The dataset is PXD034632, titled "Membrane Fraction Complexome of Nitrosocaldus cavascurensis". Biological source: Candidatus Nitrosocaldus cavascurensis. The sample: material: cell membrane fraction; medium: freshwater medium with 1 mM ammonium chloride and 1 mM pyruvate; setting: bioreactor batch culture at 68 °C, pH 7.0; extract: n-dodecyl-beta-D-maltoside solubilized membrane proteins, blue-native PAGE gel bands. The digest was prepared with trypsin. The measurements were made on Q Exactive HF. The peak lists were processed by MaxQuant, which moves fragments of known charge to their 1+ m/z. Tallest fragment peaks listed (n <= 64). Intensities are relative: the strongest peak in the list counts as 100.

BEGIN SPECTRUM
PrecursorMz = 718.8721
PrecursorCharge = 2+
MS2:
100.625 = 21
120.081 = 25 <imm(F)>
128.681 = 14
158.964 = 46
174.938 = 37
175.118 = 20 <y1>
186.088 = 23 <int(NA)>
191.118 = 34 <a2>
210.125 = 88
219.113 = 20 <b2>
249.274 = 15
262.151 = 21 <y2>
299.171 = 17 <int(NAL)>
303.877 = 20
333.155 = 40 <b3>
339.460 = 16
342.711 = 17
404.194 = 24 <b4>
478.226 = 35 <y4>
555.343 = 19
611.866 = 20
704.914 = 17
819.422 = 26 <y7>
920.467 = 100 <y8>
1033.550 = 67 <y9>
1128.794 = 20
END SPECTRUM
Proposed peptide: AFNALTDLISESR [99%]
PTMs: none | Elemental formula: C62H101N17O22 | Monoisotopic mass: 1435.7307 Da | Precursor mass error: -0.7 ppm | Share of listed intensity explained: 56% | Source protein: LysC-like protein (NCAV_1255, A0A2K5AS03) | Location: 206-218 | Species: Candidatus Nitrosocaldus | Stretches of unproven order: A1-F2, D7-I9, S10-E11